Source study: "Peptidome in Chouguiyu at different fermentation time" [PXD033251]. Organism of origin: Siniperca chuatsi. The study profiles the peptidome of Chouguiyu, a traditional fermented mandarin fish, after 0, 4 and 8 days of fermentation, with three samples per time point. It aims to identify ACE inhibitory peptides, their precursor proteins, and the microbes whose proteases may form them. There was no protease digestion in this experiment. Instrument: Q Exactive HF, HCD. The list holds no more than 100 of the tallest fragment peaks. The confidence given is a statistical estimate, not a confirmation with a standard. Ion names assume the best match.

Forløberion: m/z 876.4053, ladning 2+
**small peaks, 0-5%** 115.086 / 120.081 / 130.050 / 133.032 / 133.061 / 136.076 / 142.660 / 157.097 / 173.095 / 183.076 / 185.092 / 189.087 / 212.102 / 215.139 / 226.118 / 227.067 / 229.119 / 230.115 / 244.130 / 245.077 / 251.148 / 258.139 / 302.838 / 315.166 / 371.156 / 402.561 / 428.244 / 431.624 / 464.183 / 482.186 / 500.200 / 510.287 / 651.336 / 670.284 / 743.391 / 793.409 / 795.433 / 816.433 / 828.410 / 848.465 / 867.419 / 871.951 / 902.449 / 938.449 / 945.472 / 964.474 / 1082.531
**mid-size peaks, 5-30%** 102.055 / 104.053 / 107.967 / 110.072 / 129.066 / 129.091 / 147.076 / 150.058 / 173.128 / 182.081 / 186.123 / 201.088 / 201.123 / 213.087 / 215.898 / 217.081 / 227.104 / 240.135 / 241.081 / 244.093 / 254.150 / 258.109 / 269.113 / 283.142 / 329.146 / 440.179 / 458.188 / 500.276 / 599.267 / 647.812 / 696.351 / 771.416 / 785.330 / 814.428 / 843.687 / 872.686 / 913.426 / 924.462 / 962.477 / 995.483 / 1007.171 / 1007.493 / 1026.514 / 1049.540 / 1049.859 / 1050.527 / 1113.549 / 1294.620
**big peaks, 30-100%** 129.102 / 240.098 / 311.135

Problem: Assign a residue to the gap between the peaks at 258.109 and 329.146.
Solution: Gap of 71.037 observed, consistent with residue mass 71.037 for alanine (A).

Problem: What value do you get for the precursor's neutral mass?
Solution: The expression (m/z − 1.00728) × 2 evaluates to 1750.796 Da.

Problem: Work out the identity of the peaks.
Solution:
y1 +Y 182.081
y2 +S 269.113
y4 +KI 510.287
y6 +AD 696.351
y7 +V 795.433
y8 +E 924.462
y10 +GT 1082.531
y12 +PD 1294.620
y12++ 647.812
b2 +EQ 258.109
b3 +A 329.146
b4 +E 458.188
y9-H2O 1007.493
b2-H2O 240.098
b2-NH3 241.081
b3-H2O 311.135
b4-H2O 440.179
a1 102.055
a2 230.115
int ADK 315.166
int PDGT 371.156
int PDGTE 500.200
int PDGTEV 599.267
immonium Y 136.076

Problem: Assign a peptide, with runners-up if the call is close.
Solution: EQAEPDGTEVADKISY
ID confidence: 0.99
Alternative assignments: none close

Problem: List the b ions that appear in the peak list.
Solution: b2, b3 and b4.

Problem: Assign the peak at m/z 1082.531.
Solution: For m/z 1082.531, the assignment is y10: the last 10 residues (GTEVADKISY), charge 1+.

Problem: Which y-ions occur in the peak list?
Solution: y1, y2, y4, y6, y7, y8, y10 and y12.